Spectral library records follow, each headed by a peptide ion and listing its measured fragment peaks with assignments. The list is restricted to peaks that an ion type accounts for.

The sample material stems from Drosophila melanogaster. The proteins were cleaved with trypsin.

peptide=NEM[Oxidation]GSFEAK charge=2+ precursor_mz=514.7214
201.126	999 [y2-NH3+]
638.320	271 [y6+]
129.104	227 [y1-H2O+]
147.115	194 [y1+]
218.153	184 [y2+]
721.357	145 [y7-CH4SO+]
216.101	144 [a2+]
785.357	129 [y7+]
130.088	103 [y1-NH3+]
244.096	84 [b2+]
494.265	66 [y4+]
329.186	60 [y3-H2O+]
226.085	55 [b2-H2O+]
347.196	48 [y3+]
581.300	46 [y5+]
Probability: 99%

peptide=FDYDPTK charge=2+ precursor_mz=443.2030
120.081	999 [imm(F)]
345.215	621 [y3+]
136.076	209 [imm(Y)]
738.333	177 [y6+]
129.102	152 [y1-H2O+]
235.108	151 [a2+]
623.307	147 [y5+]
147.113	143 [y1+]
327.204	86 [y3-H2O+]
248.161	85 [y2+]
130.086	84 [y1-NH3+]
181.098	79 [internal PT-H2O]
460.243	76 [y4+]
199.108	74 [internal PT]
263.104	61 [b2+]
171.113	57 [internal PT-CO]
279.099	48 [internal DY]
251.104	47 [internal DY-CO]
230.150	42 [y2-H2O+]
Probability: 99%